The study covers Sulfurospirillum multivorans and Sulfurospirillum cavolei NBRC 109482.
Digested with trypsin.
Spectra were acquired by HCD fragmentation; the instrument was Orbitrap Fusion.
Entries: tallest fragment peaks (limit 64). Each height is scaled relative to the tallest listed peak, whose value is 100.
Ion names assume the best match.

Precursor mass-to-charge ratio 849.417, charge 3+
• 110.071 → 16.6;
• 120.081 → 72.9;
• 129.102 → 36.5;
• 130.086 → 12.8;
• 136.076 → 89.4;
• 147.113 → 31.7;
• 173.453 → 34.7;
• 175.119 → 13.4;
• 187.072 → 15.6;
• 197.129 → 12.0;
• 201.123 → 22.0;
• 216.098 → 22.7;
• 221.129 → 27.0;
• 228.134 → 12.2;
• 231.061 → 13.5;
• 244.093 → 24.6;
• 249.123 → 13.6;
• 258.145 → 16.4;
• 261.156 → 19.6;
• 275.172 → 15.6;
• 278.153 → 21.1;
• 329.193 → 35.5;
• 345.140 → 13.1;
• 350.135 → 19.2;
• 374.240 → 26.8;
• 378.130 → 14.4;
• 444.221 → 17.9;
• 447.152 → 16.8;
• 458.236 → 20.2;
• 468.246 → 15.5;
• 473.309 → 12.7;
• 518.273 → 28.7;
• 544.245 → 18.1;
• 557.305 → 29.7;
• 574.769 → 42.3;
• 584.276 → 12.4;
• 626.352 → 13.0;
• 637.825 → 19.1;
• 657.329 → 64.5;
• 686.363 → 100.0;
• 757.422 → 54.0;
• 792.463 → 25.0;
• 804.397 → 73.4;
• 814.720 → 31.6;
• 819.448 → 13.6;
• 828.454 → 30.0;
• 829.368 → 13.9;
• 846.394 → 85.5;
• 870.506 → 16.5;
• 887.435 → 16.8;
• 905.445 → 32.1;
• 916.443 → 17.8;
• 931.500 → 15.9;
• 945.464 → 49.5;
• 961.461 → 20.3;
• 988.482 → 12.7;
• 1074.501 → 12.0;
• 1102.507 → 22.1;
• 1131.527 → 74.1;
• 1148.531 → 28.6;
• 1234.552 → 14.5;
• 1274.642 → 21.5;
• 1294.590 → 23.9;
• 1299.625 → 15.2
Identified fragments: y1 +R at 175.119, y3 +PG at 329.193, y4 +E at 458.236, y5 +V at 557.305, y7 +SI at 757.422, y8 +I at 870.506, b2 +LN at 228.134, b6 at 626.352, immonium Y at 136.076
Top candidate: LNPSTLPNAGEM[Oxidation]GYSQISIVEPGR
Confidence in the match: strong, 85%
Alternative assignments: nothing close
Molecular formula: C109H176N30O38S; Bonds covered: 8 of 23; Measured neutral mass: 2545.229 Da; Order not fixed by the main ion series: L1-N2, P3-L6, P7-Q16, S18-I19, P22-G23